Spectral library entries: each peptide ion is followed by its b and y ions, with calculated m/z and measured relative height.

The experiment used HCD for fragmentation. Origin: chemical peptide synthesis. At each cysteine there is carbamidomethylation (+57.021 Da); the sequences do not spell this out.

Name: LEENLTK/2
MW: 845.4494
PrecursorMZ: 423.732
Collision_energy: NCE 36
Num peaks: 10
147.113 391 y1
243.134 284 b2
248.160 999 y2
361.245 321 y3
372.177 23 b3
475.287 264 y4
486.219 112 b4
599.304 8 b5
604.330 432 y5
733.373 452 y6

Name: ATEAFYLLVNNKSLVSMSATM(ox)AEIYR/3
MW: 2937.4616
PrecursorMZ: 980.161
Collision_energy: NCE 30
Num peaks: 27
173.092 247 b2
175.119 431 y1
302.135 359 b3
338.182 512 y2
373.172 432 b4
450.218 91 y7(2+)
451.266 449 y3
520.240 323 b5
580.309 257 y4
651.346 626 y5
683.304 239 b6
796.388 311 b7
798.381 329 y6
899.429 812 y7
909.472 375 b8
965.972 109 y17(2+)
970.466 620 y8
1008.540 111 b9
1015.506 145 y18(2+)
1057.498 999 y9
1072.048 311 y19(2+)
1128.590 194 y20(2+)
1188.539 348 y10
1210.122 180 y21(2+)
1275.571 995 y11
1374.639 320 y12
1564.837 98 b14

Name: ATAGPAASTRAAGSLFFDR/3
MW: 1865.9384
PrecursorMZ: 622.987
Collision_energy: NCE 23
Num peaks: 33
173.092 225 b2
175.119 22 y1
244.129 10 b3
292.645 3 y4(2+)
301.151 153 b4
349.187 3 y5(2+)
392.703 4 y6(2+)
398.203 4 b5
421.214 3 y7(2+)
437.214 18 y3
442.733 10 b10(2+)
469.241 16 b6
478.251 20 b11(2+)
513.770 22 b12(2+)
540.278 21 b7
542.281 114 b13(2+)
570.301 12 y10(2+)
584.283 65 y4
585.797 13 b14(2+)
620.825 27 y11(2+)
642.339 13 b15(2+)
664.341 191 y12(2+)
697.367 16 y5
699.860 170 y13(2+)
735.378 77 y14(2+)
783.905 736 y15(2+)
784.399 554 y6
812.416 680 y16(2+)
841.420 40 y7
847.934 999 y17(2+)
898.458 29 y18(2+)
912.457 13 y8
983.495 10 y9